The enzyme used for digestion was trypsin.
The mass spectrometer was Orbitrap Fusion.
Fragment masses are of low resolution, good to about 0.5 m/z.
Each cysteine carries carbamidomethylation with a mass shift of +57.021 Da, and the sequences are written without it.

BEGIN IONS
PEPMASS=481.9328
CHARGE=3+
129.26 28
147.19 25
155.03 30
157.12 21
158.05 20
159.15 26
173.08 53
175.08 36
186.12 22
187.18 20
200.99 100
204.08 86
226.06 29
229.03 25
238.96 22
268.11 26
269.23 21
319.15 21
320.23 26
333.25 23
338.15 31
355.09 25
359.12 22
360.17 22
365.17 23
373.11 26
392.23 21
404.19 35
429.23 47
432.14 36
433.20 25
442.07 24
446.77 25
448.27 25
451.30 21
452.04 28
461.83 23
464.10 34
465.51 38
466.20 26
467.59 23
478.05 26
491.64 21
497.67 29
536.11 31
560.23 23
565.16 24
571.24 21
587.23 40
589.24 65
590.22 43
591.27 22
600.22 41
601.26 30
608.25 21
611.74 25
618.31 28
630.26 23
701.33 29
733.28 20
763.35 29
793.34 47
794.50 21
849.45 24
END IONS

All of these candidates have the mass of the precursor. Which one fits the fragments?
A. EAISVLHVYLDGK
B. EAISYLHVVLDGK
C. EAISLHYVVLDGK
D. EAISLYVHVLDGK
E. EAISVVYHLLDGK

EAISLHYVVLDGK (C). Ion matches (b and y): 6 for A, 6 for B, 8 for C, 6 for D and 5 for E.

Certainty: 0.99
Assignments:
* 200.99 = b2
* 204.08 = y2
* 173.08 = a2
* 793.34 = y7
* 465.51 = y8^2+
* 432.14 = y4
* 147.19 = y1
* 630.26 = y6
* 794.50 = y7 isotope
* 319.15 = y3